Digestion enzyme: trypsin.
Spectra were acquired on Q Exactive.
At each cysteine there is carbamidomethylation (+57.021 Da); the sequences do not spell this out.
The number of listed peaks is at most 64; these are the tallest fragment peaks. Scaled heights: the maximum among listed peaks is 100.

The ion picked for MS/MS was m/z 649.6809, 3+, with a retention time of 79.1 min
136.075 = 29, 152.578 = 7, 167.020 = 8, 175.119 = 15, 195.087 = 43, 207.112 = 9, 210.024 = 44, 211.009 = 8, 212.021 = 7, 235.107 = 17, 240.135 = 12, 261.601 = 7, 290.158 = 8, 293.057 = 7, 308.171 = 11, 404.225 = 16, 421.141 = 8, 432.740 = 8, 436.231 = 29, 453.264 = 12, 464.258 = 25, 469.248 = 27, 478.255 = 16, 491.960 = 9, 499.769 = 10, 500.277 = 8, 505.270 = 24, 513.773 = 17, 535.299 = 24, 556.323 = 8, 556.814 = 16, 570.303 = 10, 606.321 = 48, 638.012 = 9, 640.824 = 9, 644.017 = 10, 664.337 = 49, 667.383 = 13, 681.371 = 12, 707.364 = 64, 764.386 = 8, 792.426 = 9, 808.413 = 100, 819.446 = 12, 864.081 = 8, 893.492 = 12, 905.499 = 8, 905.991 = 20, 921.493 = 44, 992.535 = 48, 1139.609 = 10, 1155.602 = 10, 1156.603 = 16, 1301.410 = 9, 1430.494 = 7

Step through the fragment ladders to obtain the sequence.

The precursor appears at m/z 649.6809 with charge 3+; its neutral mass is 1946.021 Da.

Beginning at water plus a proton (19.018), read the y ions from the C-terminus:
y1 175.119: +156.101 = R
y? 404.225: +229.106 = a gap, perhaps Q + T
y? 505.270: +101.045 = T
y? 606.321: +101.051 = T
y? 707.364: +101.043 = T
y? 808.413: +101.049 = T
y? 921.493: +113.080 = L/I
y? 992.535: +71.042 = A
y? 1155.602: +163.067 = Y
MH+ - last y ion: 791.43 = residues left unassigned

The b series goes from the N-terminus, and its starting value is a proton (1.007):
b2 195.087: +194.080 = a gap, perhaps G + H
b3 308.171: +113.084 = L/I
b4 436.231: +128.060 = Q
b5 535.299: +99.068 = V
b6 664.337: +129.038 = E
b7 792.426: +128.089 = K
b? 1139.609: +347.183 = residues left unassigned

These steps get as far as [194.080 Da]LQVEKYALTTTT[229.106 Da]R, leaving the gaps open. Mass does not tell L from I, so L stands for either.

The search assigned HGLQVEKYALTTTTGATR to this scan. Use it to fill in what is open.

- HG: calculated 194.080, observed 194.080
- GAT: calculated 229.106, observed 229.106
The whole peptide comes to 1946.022 Da, against 1946.021 measured.

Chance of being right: 99%
Peak labels:
136.075  Imm-Y
175.119  y1
195.087  b2
207.112  internal YA-CO
235.107  internal YA
290.158  b3-H2O
308.171  b3
404.225  y4
436.231  b4
469.248  b8-H2O++
478.255  b8++
505.270  y5
513.773  b9++
535.299  b5
570.303  b10++
606.321  y6
644.017  precursor-NH3+++
664.337  b6
707.364  y7
792.426  b7
808.413  y8
905.499  y17++
921.493  y9
992.535  y10
1139.609  b10
1155.602  y11